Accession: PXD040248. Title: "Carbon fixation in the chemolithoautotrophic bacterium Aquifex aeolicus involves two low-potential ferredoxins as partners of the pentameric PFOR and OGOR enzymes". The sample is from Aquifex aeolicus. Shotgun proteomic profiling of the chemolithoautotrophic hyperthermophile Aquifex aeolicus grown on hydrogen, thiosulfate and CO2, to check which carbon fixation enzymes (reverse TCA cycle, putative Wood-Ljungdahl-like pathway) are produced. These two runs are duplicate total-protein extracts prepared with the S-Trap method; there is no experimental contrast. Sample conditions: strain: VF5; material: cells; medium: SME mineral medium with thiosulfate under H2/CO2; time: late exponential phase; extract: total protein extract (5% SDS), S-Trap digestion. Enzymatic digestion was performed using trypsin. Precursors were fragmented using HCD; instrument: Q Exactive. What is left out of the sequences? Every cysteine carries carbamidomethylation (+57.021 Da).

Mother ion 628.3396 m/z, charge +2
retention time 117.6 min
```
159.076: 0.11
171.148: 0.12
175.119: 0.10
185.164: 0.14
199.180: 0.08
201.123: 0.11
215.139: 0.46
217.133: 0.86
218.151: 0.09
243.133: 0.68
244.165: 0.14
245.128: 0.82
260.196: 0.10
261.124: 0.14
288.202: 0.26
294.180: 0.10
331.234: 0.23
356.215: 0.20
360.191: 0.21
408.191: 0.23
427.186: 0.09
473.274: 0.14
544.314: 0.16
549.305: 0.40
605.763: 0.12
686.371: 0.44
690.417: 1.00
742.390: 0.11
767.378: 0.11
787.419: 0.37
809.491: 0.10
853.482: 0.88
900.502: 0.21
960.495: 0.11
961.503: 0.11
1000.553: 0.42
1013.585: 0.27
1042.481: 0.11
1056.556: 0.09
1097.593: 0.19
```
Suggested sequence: GTPFYPYVLAK (confidence 0.99)
Chemical formula: C63H90N12O15
Calculated monoisotopic mass: 1254.6649 Da
Bonds covered: 6 of 10
Source protein: Uncharacterized protein aq_711 (aq_711, O66927)
Residues: 58-68
Interpreted peaks: 690.42 [y6] | 853.48 [y7] | 1000.55 [y8] | 549.31 [y9²⁺] | 408.19 [PFY internal] | 331.23 [y3] | 360.19 [PYV internal] | 1097.59 [y9] | 544.31 [PYVLA internal] | 473.27 [PYVL internal] | 201.12 [y2-NH3] | 159.08 [b2] | 767.38 [PFYPYV internal] | 218.15 [y2]
Probable co-eluting peptide: LELLTPEEAIK, 2+, precursor 628.36. Ions: 243.13 [b2] | 260.20 [y2] | 356.22 [b3] | 686.37 [y6] | 787.42 [y7] | 900.50 [y8] | 1013.59 [y9]